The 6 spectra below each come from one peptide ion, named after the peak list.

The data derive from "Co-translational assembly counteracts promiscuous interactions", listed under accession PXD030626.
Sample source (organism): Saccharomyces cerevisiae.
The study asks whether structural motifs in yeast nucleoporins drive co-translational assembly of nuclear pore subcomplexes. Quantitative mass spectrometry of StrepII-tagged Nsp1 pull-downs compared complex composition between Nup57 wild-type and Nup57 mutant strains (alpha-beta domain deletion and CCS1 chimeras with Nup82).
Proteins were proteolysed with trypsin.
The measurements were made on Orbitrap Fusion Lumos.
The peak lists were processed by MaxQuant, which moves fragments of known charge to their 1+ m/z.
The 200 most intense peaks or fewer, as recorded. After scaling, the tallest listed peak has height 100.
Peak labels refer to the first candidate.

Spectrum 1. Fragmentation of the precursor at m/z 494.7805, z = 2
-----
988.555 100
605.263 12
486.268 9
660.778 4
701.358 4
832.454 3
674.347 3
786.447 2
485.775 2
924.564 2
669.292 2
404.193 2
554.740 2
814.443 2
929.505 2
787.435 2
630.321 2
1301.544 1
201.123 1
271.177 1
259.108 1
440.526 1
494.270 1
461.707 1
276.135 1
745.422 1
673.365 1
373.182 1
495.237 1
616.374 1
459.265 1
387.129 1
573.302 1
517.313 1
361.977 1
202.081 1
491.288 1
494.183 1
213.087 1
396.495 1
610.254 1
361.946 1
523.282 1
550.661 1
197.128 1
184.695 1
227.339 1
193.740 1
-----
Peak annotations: 988.555 precursor, 486.268 precursor-NH3^2+, 701.358 b7, 832.454 y8, 786.447 a8, 485.775 precursor-H2O^2+, 814.443 b8, 630.321 b6, 271.177 y2-NH3, 745.422 y7, 673.365 a7, 373.182 b3, 616.374 y6, 517.313 y5
What it could be:
#1 RSEVSAALR 0.90
Mods: none
Precursor mass error: +0.3 ppm
Intensity explained: 73%
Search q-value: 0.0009
Protein: Transcription initiation factor TFIID subunit 4 (TAF4, P50105)
Protein's organism: Saccharomyces cerevisiae
Residues the ladder does not order: S5-A6

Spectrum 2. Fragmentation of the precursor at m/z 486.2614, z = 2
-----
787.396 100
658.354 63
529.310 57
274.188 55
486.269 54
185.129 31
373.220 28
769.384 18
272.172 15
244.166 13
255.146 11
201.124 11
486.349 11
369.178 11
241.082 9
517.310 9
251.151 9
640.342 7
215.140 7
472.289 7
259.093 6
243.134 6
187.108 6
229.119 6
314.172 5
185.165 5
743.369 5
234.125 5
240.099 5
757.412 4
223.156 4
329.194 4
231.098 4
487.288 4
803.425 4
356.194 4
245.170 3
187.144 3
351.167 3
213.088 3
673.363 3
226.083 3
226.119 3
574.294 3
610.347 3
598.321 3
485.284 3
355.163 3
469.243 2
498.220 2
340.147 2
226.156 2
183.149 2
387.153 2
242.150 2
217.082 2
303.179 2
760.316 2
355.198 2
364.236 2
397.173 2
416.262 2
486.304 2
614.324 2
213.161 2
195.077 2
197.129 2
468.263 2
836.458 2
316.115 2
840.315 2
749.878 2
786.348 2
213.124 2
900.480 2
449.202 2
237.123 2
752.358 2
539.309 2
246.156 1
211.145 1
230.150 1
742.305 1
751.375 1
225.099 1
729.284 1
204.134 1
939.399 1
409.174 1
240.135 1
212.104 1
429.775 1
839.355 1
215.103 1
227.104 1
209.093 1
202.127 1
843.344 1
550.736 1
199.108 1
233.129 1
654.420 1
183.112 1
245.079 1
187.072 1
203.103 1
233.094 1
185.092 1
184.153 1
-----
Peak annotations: 787.396 y7, 658.354 y6, 529.310 y5, 486.269 precursor^2+, 185.129 b2, 373.220 y3, 769.384 y7-H2O, 272.172 y2, 255.146 y2-NH3, 201.124 int(VT), 241.082 int(EE-H2O), 640.342 y6-H2O, 215.140 int(LE-CO), 472.289 y4, 259.093 int(EE), 243.134 int(LE), 314.172 b3, 231.098 int(EE-CO), 356.194 y3-NH3, 355.198 int(GVTP), 316.115 int(EEG), 900.480 y8, 202.127 int(VT) isotope, 199.108 int(TP), 183.112 int(VT-H2O), 187.072 int(EG)
What it could be:
#1 ALEEGVTPR 0.99
Mods: none
Precursor mass error: -0.1 ppm
Intensity explained: 62%
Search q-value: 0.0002
Protein: Methionine--tRNA ligase, cytoplasmic (MES1, P00958)
Protein's organism: Saccharomyces cerevisiae
Residues the ladder does not order: P8-R9

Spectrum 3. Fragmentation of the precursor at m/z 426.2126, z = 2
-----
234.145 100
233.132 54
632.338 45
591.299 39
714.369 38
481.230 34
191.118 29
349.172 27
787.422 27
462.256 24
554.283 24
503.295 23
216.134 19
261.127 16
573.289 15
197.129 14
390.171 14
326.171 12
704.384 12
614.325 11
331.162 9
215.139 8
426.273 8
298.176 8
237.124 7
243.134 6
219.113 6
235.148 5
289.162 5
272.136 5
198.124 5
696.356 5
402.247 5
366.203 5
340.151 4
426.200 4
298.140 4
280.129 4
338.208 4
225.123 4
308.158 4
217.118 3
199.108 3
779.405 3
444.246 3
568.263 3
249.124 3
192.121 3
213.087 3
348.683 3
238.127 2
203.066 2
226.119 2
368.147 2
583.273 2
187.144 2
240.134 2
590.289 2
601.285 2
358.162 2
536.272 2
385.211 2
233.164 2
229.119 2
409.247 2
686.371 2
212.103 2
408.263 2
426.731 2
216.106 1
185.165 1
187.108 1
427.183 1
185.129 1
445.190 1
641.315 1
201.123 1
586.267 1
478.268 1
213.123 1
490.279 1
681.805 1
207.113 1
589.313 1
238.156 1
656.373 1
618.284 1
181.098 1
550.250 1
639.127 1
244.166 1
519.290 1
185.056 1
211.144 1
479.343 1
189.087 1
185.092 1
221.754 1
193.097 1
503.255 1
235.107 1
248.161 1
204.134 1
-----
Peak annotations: 234.145 y2, 233.132 a2, 591.299 y5, 349.172 y3, 462.256 y4, 554.283 b5-CH4SO, 216.134 y2-H2O, 261.127 b2, 573.289 y5-H2O, 197.129 b2-CH4SO, 390.171 b3, 326.171 b3-CH4SO, 704.384 y6, 331.162 y3-H2O, 215.139 int(LE-CO), 243.134 int(LE), 235.148 y2 isotope, 340.151 int(EID-H2O), 225.123 int(LE-H2O), 217.118 y2-NH3, 444.246 y4-H2O, 203.066 int(DS), 590.289 a5, 358.162 int(EID), 229.119 int(ID), 686.371 y6-H2O, 445.190 int(EIDS), 641.315 b6-CH4SO, 201.123 int(ID-CO), 618.284 b5, 185.056 int(DS-H2O), 503.255 b4
What it could be:
#1 M(+15.99)LEIDSK 0.99
Mods: oxidation on M1
Precursor mass error: +0.0 ppm
Intensity explained: 54%
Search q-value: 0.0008
Protein: Nucleoporin NUP82 (NUP82, P40368)
Protein's organism: Saccharomyces cerevisiae
Residues the ladder does not order: S6-K7

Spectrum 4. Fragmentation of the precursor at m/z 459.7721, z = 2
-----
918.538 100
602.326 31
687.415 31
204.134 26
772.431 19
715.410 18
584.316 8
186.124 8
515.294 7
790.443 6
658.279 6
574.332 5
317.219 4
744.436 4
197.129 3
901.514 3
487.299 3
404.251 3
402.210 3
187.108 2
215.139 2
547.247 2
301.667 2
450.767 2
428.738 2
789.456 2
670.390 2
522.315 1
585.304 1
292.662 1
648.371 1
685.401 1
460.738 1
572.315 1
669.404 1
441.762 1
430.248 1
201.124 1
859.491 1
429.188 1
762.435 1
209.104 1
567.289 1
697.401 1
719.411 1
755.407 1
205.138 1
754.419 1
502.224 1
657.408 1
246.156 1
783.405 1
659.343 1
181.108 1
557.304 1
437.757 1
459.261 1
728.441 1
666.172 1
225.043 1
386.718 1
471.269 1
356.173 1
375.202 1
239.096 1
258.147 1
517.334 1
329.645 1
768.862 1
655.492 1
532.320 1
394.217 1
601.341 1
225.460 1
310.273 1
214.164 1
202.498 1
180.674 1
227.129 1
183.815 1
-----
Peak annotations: 918.538 precursor, 602.326 b6, 687.415 a7, 204.134 y2, 772.431 b8, 715.410 b7, 584.316 b6-H2O, 186.124 y2-H2O, 515.294 b5, 574.332 a6, 317.219 y3, 744.436 a8, 197.129 int(TL-H2O), 487.299 a5, 404.251 y4, 402.210 b4, 187.108 y2-NH3, 215.139 int(TL), 301.667 b6^2+, 450.767 precursor-H2O^2+, 585.304 b6-NH3, 292.662 b6-H2O^2+, 201.124 int(LS), 762.435 y8, 697.401 b7-H2O, 755.407 b8-NH3, 205.138 y2 isotope, 754.419 b8-H2O, 386.718 b8^2+, 258.147 int(SIG), 517.334 y5
What it could be:
#1 RGSTLSIGK 0.99
Mods: none
Precursor mass error: +0.2 ppm
Intensity explained: 85%
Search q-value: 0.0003
Protein: Urea amidolyase (DUR1,2, P32528)
Protein's organism: Saccharomyces cerevisiae
Residues the ladder does not order: G2-T4

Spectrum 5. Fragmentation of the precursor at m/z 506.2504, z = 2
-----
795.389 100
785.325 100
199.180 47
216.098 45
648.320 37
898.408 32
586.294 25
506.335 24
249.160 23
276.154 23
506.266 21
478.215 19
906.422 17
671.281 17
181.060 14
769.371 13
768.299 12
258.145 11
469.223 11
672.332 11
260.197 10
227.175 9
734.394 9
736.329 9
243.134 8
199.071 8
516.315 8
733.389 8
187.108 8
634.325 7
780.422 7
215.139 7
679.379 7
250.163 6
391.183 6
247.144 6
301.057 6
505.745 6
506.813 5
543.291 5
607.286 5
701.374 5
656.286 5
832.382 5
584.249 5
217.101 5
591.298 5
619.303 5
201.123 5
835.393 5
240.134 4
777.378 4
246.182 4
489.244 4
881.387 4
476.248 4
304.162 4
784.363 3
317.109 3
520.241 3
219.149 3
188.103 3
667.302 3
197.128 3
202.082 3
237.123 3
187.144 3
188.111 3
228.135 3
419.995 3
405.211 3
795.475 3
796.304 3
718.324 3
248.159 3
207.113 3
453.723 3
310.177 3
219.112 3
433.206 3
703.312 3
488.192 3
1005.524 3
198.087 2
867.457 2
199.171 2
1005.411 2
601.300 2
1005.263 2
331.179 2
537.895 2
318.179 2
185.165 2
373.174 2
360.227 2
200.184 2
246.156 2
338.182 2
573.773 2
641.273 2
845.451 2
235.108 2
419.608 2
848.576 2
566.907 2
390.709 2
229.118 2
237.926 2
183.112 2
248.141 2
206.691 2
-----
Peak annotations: 785.325 y6, 199.180 a2, 898.408 y7, 671.281 y5, 768.299 y6-NH3, 469.223 y3, 227.175 b2, 584.249 y4, 881.387 y7-NH3, 317.109 int(NSD), 200.184 a2 isotope, 338.182 y2
What it could be:
#1 IINSDMYR 0.99
Mods: none
Precursor mass error: +0.7 ppm
Intensity explained: 26%
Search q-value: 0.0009
Protein: General transcription and DNA repair factor IIH subunit TFB4 (TFB4, Q12004)
Protein's organism: Saccharomyces cerevisiae
Residues the ladder does not order: Y7-R8

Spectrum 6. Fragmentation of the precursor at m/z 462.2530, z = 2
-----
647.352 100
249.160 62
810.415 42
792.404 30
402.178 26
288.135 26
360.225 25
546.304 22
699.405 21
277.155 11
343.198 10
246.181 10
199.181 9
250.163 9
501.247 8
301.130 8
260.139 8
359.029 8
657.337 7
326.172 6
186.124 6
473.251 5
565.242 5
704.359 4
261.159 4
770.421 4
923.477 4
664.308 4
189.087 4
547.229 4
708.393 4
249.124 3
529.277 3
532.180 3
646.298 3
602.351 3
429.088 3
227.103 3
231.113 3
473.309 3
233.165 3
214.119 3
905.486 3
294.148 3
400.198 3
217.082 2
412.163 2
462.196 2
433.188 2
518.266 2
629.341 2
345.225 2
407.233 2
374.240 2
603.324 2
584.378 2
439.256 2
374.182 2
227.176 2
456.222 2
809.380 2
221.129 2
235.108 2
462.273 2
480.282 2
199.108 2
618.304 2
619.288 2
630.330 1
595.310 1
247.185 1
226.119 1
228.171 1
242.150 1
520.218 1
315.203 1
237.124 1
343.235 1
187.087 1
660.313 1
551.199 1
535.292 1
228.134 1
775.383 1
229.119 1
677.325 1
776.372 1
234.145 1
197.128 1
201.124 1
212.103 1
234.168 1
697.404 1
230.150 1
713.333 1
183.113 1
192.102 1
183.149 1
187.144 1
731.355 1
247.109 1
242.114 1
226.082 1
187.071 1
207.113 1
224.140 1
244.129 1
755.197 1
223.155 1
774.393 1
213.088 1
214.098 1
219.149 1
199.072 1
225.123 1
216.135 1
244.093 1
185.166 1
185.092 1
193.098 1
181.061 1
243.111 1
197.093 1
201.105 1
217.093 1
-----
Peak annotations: 647.352 y5, 249.160 a2, 810.415 y6, 792.404 y6-H2O, 402.178 int(TWN), 288.135 int(TW), 360.225 y3, 546.304 y4, 277.155 b2, 343.198 y3-NH3, 246.181 y2, 250.163 a2 isotope, 501.247 int(TWNV), 301.130 int(WN), 260.139 int(TW-CO), 186.124 int(NV-CO), 565.242 int(YTWN), 529.277 y4-NH3, 214.119 int(NV), 400.198 int(WNV), 629.341 y5-H2O, 630.330 y5-NH3, 247.185 y2 isotope, 228.171 y2-H2O, 660.313 b5-H2O
What it could be:
#1 LYTWNVK 0.99
Mods: none
Precursor mass error: +0.2 ppm
Intensity explained: 68%
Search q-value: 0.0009
Protein: Transcription elongation factor SPT6 (SPT6, P23615)
Protein's organism: Saccharomyces cerevisiae
Residues the ladder does not order: V6-K7